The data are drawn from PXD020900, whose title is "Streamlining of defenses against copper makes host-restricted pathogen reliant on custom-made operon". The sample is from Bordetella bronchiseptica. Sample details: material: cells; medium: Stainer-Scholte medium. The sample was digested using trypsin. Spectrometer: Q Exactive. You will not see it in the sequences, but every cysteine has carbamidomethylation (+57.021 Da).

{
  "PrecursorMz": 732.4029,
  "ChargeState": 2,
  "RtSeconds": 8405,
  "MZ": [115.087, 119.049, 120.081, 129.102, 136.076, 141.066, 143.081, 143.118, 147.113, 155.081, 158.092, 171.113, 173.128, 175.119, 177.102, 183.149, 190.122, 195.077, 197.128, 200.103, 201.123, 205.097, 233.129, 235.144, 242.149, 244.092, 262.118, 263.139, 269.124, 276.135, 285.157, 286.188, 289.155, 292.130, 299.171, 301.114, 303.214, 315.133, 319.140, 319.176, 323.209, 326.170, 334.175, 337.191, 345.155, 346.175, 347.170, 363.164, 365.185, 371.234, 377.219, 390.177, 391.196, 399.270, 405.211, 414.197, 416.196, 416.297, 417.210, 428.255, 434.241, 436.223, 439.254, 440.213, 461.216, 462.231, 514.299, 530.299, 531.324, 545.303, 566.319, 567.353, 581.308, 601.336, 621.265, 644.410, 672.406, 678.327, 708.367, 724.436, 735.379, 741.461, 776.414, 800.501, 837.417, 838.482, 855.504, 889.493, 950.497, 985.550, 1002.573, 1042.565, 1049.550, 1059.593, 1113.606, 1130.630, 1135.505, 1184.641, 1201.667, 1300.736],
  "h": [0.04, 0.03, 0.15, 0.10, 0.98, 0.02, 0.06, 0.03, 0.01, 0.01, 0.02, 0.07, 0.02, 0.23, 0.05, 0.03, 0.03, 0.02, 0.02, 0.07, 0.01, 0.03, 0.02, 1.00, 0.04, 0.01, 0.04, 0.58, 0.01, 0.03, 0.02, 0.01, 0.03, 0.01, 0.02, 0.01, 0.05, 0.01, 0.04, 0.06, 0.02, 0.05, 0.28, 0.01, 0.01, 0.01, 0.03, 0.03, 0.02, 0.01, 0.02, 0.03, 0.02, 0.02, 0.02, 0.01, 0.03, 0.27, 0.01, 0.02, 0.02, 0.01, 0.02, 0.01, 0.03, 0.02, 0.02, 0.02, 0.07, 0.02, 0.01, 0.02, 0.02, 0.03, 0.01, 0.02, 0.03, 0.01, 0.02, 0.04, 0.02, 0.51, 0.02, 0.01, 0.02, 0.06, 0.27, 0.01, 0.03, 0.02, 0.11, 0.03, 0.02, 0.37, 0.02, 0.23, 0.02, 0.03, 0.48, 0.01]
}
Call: YVAAGFNPIDLKR
Conf.: 99%
Elemental formula: C68H106N18O18
Error: -1.4 ppm
Matched intensity: 88%
Bond coverage: 12 of 12
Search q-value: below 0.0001
Protein match: Chaperonin GroEL (groEL, Q7WNS4)
Species: Bordetella bronchiseptica
Measured neutral mass: 1462.791 Da
Order taken from the database: none
Assigned peaks:
115.087 → int. AA-28
120.081 → Imm-F
136.076 → Imm-Y
143.081 → int. AA
143.118 → int. VA-28
158.092 → y1-17
171.113 → int. VA
175.119 → y1
177.102 → int. GF-28
200.103 → int. AAG
205.097 → int. GF
235.144 → a2
242.149 → int. VAA
262.118 → int. FN
263.139 → b2
276.135 → int. AGF
286.188 → y2-17
299.171 → int. VAAG
303.214 → y2
319.140 → int. GFN
326.170 → int. PID
334.175 → b3
347.170 → int. AAGF
371.234 → y6^2
377.219 → a4
390.177 → int. AGFN
399.270 → y3-17
405.211 → b4
416.297 → y3
428.255 → y7^2
434.241 → a5
439.254 → int. PIDL
440.213 → int. NPID
462.231 → b5
514.299 → y4-17
530.299 → y9^2
531.324 → y4
567.353 → int. PIDLK
601.336 → y11^2
644.410 → y5
724.436 → y6-17
741.461 → y6
838.482 → y7-17
855.504 → y7
985.550 → y8-17
1002.573 → y8
1042.565 → y9-17
1059.593 → y9
1113.606 → y10-17
1130.630 → y10
1184.641 → y11-17
1201.667 → y11
1300.736 → y12